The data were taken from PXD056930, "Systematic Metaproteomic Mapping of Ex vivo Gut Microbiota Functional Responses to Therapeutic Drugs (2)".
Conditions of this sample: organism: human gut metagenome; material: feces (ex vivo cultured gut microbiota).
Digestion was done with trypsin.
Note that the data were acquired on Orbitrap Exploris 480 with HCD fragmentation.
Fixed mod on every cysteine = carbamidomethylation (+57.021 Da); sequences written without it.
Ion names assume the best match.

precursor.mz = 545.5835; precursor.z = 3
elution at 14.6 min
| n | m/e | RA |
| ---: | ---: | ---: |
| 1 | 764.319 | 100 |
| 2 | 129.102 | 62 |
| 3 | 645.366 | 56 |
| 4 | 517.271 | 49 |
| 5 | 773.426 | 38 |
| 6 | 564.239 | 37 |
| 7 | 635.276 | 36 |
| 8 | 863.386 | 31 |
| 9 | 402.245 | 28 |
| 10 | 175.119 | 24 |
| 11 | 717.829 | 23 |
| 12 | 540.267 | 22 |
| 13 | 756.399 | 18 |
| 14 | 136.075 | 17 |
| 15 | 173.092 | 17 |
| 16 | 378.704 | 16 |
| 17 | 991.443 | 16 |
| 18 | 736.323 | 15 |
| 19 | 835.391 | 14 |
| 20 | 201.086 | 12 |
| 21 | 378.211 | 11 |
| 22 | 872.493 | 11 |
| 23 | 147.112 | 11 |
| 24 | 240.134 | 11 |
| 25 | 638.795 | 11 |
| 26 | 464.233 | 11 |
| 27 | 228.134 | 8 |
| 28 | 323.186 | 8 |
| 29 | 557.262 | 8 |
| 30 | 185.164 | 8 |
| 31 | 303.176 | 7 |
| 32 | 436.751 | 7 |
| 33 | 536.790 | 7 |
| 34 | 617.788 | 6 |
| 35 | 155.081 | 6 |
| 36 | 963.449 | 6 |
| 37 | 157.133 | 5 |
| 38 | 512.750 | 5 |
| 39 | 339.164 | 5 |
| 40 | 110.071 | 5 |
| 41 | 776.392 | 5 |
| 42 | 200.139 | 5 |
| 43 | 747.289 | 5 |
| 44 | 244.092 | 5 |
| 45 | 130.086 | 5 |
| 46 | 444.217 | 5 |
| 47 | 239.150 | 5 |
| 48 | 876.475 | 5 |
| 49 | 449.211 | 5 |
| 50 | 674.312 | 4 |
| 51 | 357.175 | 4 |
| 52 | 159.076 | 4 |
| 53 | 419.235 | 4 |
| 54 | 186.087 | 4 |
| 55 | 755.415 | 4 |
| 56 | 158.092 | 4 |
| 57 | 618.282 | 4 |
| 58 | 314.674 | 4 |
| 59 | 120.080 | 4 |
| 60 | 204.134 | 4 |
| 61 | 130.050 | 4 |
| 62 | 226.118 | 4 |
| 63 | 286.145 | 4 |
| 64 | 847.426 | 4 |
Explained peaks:
mz,ion
175.119,y(1)
464.233,y(8)++
557.262,y(10)++
638.795,y(11)++
674.312,y(12)++
717.829,y(13)++
201.086,b(2)
158.092,y(1)-NH3
173.092,a(2)
136.075,imm Y
Candidates, best first:
* AESAYADACRPGNPR (90%)
Precursor error: +1.2 ppm
Intensity explained: 15%
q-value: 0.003
Specificity: one end was not made by the enzyme
Order taken from the database: A1-E2, A6-D7, A8-P14